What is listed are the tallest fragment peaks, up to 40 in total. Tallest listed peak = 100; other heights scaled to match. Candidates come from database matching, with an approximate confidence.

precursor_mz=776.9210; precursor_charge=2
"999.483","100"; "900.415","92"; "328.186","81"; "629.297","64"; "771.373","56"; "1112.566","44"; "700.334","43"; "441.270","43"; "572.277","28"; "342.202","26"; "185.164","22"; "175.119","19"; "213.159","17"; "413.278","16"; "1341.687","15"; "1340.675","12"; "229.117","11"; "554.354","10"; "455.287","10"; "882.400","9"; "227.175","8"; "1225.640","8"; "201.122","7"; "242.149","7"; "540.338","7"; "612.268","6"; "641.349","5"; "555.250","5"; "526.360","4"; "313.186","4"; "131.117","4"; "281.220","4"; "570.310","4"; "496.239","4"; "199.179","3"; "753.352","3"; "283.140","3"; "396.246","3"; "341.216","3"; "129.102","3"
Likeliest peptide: IVDLLVEAAGPGQDR (confident, 99%)
Modified residues: none | Monoisotopic mass: 1551.8257 Da | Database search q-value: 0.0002 | Observed mass: 1551.827 Da
Fragment matches:
y1: 175.119
a2: 185.164
internal-LL-CO: 199.179
internal-DL-CO: 201.122
b2: 213.159
internal-LL: 227.175
internal-DL: 229.117
internal-PGQ: 283.140
b3: 328.186
internal-DLL: 342.202
b4: 441.270
internal-LLVE: 455.287
a5: 526.360
b5: 554.354
y5-NH3: 555.250
y5: 572.277
y6-NH3: 612.268
y6: 629.297
y7: 700.334
y8: 771.373
y9-H2O: 882.400
y9: 900.415
y10: 999.483
y11: 1112.566
y12: 1225.640
y13: 1340.675
y13 M+1: 1341.687

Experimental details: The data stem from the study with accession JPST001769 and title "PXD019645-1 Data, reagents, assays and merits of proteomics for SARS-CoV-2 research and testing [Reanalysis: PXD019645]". Protein digestion was performed with trypsin. The spectra were recorded on Orbitrap Fusion Lumos.